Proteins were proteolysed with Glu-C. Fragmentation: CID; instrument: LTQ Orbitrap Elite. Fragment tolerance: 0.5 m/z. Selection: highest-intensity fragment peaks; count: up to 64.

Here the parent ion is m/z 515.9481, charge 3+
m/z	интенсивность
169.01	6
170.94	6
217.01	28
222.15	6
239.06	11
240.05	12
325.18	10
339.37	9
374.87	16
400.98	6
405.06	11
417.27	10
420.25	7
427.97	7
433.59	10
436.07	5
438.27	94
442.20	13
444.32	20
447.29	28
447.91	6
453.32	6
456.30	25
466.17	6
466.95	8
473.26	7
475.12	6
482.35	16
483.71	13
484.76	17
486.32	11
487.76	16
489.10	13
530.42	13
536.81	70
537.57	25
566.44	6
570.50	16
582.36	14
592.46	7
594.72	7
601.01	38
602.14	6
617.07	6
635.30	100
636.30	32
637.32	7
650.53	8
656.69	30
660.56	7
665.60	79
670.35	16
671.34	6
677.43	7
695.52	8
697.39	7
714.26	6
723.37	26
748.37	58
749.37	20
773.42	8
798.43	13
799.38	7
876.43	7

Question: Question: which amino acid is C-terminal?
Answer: Glutamate, E.

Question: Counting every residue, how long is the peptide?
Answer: It contains 13 residues.

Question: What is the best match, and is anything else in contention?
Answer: TDEKPVKLMVRTE
ID confidence: high
Lower-ranked matches: none

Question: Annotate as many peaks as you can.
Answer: [(217.01, "b2"), (374.87, "y6^2+"), (405.06, "y3"), (433.59, "b11^3+"), (447.29, "b8-H2O^2+"), (456.30, "b8^2+"), (482.35, "y12^3+"), (486.32, "y4-H2O"), (536.81, "y9^2+"), (601.01, "y10^2+"), (635.30, "y5"), (636.30, "y5 iso1"), (665.60, "y11^2+"), (670.35, "b6"), (671.34, "b6 iso1"), (723.37, "y12^2+"), (748.37, "y6"), (749.37, "y6 iso1"), (798.43, "b7"), (799.38, "b7 iso1"), (876.43, "y7")]